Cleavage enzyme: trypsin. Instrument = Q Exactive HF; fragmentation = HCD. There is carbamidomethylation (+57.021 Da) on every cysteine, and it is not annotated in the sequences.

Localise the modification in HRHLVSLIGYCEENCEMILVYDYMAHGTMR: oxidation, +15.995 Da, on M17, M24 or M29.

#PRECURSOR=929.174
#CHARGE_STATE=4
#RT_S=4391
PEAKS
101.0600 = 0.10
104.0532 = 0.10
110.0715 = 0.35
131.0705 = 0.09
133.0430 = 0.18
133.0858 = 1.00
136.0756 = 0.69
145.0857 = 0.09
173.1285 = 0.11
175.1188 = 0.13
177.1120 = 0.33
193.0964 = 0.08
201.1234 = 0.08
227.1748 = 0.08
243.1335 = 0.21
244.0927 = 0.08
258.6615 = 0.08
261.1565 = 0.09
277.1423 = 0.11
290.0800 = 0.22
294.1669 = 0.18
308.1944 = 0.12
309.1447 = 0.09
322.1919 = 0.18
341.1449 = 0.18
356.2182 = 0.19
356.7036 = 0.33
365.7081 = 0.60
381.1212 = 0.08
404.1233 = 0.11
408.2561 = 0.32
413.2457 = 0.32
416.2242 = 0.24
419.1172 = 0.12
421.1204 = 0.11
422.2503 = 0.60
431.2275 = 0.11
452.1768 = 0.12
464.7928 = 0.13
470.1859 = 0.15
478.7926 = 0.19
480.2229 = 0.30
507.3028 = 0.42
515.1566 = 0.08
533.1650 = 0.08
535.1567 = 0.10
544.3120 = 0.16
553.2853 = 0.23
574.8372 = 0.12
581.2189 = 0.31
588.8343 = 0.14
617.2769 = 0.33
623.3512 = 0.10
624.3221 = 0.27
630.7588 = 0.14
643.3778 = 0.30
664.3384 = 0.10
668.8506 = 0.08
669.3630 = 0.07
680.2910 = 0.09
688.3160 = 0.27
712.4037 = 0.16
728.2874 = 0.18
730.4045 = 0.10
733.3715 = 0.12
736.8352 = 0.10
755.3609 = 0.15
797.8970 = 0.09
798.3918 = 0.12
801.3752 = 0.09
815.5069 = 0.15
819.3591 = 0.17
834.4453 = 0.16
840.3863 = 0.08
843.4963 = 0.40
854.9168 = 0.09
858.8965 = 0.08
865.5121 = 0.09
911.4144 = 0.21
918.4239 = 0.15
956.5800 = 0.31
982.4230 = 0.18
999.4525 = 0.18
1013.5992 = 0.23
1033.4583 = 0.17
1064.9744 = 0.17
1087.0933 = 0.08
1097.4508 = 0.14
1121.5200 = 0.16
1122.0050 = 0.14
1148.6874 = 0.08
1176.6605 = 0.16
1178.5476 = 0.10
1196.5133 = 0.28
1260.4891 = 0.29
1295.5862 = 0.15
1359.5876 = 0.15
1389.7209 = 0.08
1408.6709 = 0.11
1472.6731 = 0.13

Agreement with y4 at 480.2229, y5 at 617.2769 and y6 at 688.3160 is found for M29 but not for M24. Putting the modification on M29 matches y4 at 480.2229, y5 at 617.2769 and y6 at 688.3160; putting it on M17 does not. M29 bears the modification, and the peptide is HRHLVSLIGYCEENCEMILVYDYMAHGTM(ox)R.

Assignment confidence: firm
Ion assignments:
104.0532: imm M
110.0715: imm H
133.0430: imm C(cam)
136.0756: imm Y
173.1285: int SL-CO
175.1188: y1
201.1234: int SL
227.1748: int LI
244.0927: int EN
277.1423: b2-NH3
290.0800: int CE
294.1669: b2
309.1447: y5(2+)
322.1919: b5(2+)
356.7036: b6-H2O(2+)
365.7081: b6(2+)
381.1212: int GYC
404.1233: int ENC
413.2457: b7-H2O(2+)
416.2242: y4-CH4SO
421.1204: int CEM
422.2503: b7(2+)
431.2275: b3
478.7926: b8(2+)
480.2229: y4
507.3028: b9(2+)
533.1650: int CEEN
544.3120: b4
553.2853: y5-CH4SO
588.8343: b10(2+)
617.2769: y5
624.3221: y6-CH4SO
630.7588: y10(2+)
643.3778: b5
668.8506: b11(2+)
680.2910: y11(2+)
688.3160: y6
712.4037: b6-H2O
730.4045: b6
733.3715: b12(2+)
736.8352: y12(2+)
755.3609: y7-CH4SO
797.8970: b13(2+)
798.3918: b13(2+) iso1
819.3591: y7
843.4963: b7
854.9168: b14(2+)
858.8965: y14(2+)
911.4144: b22(3+)
918.4239: y8-CH4SO
956.5800: b8
982.4230: y8
999.4525: b16(2+)
1013.5992: b9
1064.9744: b17(2+)
1097.4508: y9
1121.5200: b18(2+)
1176.6605: b10
1196.5133: y10-CH4SO
1295.5862: y11-CH4SO
1359.5876: y11
1408.6709: y12-CH4SO
1472.6731: y12